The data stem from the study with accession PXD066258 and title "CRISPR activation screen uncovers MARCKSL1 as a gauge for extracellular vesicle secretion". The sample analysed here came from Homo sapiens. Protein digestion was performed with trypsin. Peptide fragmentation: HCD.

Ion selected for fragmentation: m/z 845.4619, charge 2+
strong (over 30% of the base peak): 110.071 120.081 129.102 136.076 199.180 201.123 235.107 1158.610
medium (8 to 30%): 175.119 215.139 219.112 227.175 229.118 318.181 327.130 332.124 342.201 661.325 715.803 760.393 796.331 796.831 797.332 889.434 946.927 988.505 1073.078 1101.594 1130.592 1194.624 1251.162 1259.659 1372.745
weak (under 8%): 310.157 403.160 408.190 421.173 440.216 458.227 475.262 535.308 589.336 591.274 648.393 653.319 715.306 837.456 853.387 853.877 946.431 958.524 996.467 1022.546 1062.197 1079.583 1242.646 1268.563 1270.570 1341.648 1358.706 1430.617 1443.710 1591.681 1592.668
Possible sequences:
#1 FAVLTGLVEVGEVSNR - very high, 99%
Mods: none
Molecular formula: C75H124N20O24
Error: -0.3 ppm
Bonds covered: 11 of 15
Peaks accounted for: {"120.081": "immonium F", "175.119": "y1", "219.112": "b2", "318.181": "b3", "342.201": "internal LVE", "475.262": "y4", "589.336": "b6", "661.325": "y6", "760.393": "y7", "889.434": "y8", "988.505": "y9", "1101.594": "y10", "1158.610": "y11", "1259.659": "y12", "1372.745": "y13"}